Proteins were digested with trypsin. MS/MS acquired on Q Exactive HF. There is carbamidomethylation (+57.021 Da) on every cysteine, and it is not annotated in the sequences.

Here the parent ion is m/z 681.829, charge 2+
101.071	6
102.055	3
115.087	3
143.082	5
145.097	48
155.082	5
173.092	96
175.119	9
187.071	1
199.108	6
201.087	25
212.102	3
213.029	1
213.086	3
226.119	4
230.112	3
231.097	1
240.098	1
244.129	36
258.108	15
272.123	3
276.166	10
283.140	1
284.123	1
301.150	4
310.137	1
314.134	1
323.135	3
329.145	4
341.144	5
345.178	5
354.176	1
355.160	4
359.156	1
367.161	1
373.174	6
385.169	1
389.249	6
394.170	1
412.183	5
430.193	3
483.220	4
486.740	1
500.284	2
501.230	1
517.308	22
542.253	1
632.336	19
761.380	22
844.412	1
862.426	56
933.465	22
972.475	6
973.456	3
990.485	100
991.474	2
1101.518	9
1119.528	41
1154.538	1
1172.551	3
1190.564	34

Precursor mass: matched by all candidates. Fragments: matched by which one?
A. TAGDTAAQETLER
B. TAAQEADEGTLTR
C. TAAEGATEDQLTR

Selected: C, TAAEGATEDQLTR.

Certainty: very high
Explained peaks: y1 = 175.119, y2 = 276.166, y3 = 389.249, y4 = 517.308, y5 = 632.336, y6 = 761.380, y7 = 862.426, y8 = 933.465, y9 = 990.485, y10 = 1119.528, y11 = 1190.564, b2 = 173.092, b3 = 244.129, b4 = 373.174, b5 = 430.193, b6 = 501.230, y4-NH3 = 500.284, y7-H2O = 844.412, y9-H2O = 972.475, y9-NH3 = 973.456, y9-H2O++ = 486.740, y10-H2O = 1101.518, y11-H2O = 1172.551, b2-H2O = 155.082, b3-H2O = 226.119, b4-H2O = 355.160, b5-H2O = 412.183, b6-H2O = 483.220, a2 = 145.097, a4 = 345.178, int(AA-CO) = 115.087, int(AA) = 143.082, int(EG) = 187.071, int(AE) = 201.087, int(GAT-H2O) = 212.102, int(TE-H2O) = 213.086, int(GAT) = 230.112, int(TE) = 231.097, int(AEG-H2O) = 240.098, int(AEG) = 258.108, int(AAE) = 272.123, int(AAEG) = 329.145, int(EGAT) = 359.156, imm. Q = 101.071, imm. E = 102.055